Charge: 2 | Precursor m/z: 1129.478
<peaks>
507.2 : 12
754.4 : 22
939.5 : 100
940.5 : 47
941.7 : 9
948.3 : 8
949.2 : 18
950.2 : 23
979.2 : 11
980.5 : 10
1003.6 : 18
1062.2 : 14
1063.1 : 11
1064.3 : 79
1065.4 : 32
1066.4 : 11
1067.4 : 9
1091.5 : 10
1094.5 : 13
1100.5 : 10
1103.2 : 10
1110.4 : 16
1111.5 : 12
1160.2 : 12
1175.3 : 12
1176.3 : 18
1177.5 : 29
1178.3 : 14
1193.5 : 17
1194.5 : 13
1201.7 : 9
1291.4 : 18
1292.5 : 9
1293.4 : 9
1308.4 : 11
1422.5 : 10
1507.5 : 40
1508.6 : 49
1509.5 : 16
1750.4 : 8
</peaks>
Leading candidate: EGIC(+57.02)GSC(+57.02)AMNIN(+0.98)GGNTLAC(+57.02)TR picked at isotope +1
Confidence: strong, 90%
PTMs: carbamidomethylation on C4, carbamidomethylation on C7, deamidation on N12 and carbamidomethylation on C19
Molecular formula: C86H145N29O34S4
Monoisotopic mass: 2255.9392 Da
Measured neutral mass: 2256.941 Da (M+1 peak)
Stretches of unproven order: E1-I3, C4-M9, G13-L17, A18-R21
Fragment matches: [(507.2, "y4"), (948.3, "b9-H2O"), (949.2, "y9"), (979.2, "y18++"), (1062.2, "b10-H2O"), (1063.1, "b10-H2O isotope"), (1064.3, "y10"), (1065.4, "y10 isotope"), (1175.3, "b11-H2O"), (1176.3, "b11-NH3"), (1177.5, "y11"), (1178.3, "y11 isotope"), (1193.5, "b11"), (1194.5, "b11 isotope"), (1291.4, "y12"), (1292.5, "y12 isotope"), (1308.4, "b12"), (1422.5, "y13 or b14"), (1750.4, "b17")]

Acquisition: Enzyme: trypsin. Fragmentation was done with CID. Low-resolution MS/MS; allow 0.5 m/z on fragment masses.